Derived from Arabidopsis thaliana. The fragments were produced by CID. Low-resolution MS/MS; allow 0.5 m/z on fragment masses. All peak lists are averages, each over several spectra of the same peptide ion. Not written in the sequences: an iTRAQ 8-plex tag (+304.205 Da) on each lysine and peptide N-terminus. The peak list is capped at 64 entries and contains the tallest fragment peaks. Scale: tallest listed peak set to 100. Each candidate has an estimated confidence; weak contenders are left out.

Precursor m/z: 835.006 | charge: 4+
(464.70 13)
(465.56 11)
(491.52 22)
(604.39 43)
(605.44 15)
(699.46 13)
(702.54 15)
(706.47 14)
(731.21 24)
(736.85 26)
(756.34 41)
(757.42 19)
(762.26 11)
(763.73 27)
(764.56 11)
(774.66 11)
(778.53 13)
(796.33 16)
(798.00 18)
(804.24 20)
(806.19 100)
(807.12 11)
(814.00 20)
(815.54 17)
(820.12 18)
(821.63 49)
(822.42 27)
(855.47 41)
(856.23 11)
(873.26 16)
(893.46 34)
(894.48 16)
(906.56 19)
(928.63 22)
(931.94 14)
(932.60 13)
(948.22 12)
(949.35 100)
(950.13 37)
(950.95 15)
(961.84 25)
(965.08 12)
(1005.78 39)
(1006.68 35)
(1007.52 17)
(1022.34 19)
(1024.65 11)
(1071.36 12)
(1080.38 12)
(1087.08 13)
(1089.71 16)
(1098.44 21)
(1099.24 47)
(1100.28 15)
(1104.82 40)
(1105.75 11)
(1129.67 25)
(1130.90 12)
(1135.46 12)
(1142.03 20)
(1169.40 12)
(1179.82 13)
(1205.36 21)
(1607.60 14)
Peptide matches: {"AIVNIISNPVNSTVPIAAEVFKK": "50%", "AIVNLISNPVNSTVPIAAEVFKK": "50%"}
Peak identities (top candidate): y9 2+ = 806.19 | y11 2+ = 906.56 | y11 3+ = 604.39 | y12 2+ = 949.35 | y17 2+ = 1205.36 | b4 = 702.54 | b5 = 815.54 | b6 = 928.63 | y10 2+ or b14-H2O 2+ = 855.47 | y15 2+ or b19 2+ = 1104.82 | y4 or b8 = 1129.67